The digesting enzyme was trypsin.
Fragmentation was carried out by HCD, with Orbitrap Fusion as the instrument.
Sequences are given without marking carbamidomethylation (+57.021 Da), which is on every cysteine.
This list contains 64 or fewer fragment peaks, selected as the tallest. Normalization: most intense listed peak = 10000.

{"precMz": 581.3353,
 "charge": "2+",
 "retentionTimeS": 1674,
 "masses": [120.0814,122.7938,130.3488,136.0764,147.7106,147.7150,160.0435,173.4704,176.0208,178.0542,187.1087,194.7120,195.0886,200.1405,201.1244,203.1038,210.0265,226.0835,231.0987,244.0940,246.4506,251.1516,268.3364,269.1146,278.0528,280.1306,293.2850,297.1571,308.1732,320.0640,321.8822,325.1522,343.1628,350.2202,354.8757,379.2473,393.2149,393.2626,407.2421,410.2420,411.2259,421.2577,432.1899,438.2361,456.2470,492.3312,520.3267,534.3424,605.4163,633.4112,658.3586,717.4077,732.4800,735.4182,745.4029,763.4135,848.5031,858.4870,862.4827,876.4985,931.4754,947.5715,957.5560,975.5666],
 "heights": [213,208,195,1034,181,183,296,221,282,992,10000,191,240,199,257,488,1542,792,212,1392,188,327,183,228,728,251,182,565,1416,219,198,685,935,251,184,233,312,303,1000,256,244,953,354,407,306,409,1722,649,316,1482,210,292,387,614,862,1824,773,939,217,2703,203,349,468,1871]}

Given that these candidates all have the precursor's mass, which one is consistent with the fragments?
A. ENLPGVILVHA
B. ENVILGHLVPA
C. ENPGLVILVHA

The answer is B. Matched b and y ions stand at 1 for A, 7 for B and 1 for C.

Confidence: 0.99
Ion assignments:
- 187.1087: y(2)
- 195.0886: internal GH
- 226.0835: b(2)-H2O
- 244.0940: b(2)
- 251.1516: internal HL
- 308.1732: internal LGH
- 325.1522: b(3)-H2O
- 343.1628: b(3)
- 350.2202: internal HLV
- 407.2421: internal GHLV
- 421.2577: internal ILGH
- 438.2361: b(4)-H2O
- 456.2470: b(4)
- 735.4182: a(7)
- 745.4029: b(7)-H2O
- 763.4135: b(7)
- 848.5031: a(8)
- 858.4870: b(8)-H2O
- 876.4985: b(8)
- 947.5715: a(9)
- 957.5560: b(9)-H2O
- 975.5666: b(9)